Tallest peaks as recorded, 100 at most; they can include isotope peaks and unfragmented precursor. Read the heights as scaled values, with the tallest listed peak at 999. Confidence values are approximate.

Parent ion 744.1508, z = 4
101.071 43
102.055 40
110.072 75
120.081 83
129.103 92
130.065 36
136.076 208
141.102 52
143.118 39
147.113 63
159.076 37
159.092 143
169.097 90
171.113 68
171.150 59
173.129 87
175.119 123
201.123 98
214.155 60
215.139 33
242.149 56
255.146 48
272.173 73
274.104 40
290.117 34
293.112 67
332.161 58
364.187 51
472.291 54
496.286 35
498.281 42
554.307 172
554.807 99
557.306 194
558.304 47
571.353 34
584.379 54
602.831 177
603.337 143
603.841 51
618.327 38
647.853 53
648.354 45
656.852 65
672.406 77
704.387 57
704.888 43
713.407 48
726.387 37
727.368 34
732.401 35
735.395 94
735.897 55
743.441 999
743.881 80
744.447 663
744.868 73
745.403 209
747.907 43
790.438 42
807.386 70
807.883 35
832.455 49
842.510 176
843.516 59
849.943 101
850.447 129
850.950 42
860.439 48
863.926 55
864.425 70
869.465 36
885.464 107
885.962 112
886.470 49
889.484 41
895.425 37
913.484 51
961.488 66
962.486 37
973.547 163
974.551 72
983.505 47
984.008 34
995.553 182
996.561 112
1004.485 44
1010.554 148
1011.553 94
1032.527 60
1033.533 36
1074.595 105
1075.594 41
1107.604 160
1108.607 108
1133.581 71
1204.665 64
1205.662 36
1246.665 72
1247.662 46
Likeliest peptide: KRPEQPALASFSLSADAPPPAEEPVAVAK (prob. 90%)
Calculated mass: 2972.5607 Da
Error: +4.5 ppm
Measured neutral mass: 2972.574 Da
Assignments:
  101.07 imm Q
  102.06 imm E
  120.08 imm F
  129.10 y_1-18
  147.11 y_1
  201.12 y_2-17
  242.15 internal AVA
  274.10 internal SAD
  496.29 b_9^2+
  554.31 y_11^2+
  554.81 y_11^2+ isotope
  584.38 y_6
  602.83 y_12^2+
  603.34 y_12^2+ isotope
  603.84 y_12^2+ 2nd isotope
  647.85 b_12-18^2+
  648.35 b_12-18^2+ isotope
  656.85 b_12^2+
  704.39 b_13-18^2+
  704.89 b_13-18^2+ isotope
  713.41 y_7
  747.91 b_14-18^2+
  849.94 b_16^2+
  850.45 b_16^2+ isotope
  850.95 b_16^2+ 2nd isotope
  885.46 b_17^2+
  885.96 b_17^2+ isotope
  886.47 b_17^2+ 2nd isotope
  913.48 y_9
  973.55 b_9-18
  974.55 b_9-18 isotope
  983.51 y_20-17^2+
  984.01 y_20-17^2+ isotope
  1010.55 y_10
  1011.55 y_10 isotope
  1107.60 y_11
  1108.61 y_11 isotope
  1204.67 y_12
  1205.66 y_12 isotope

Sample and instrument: Proteolytic enzyme: trypsin. The data come from Q Exactive.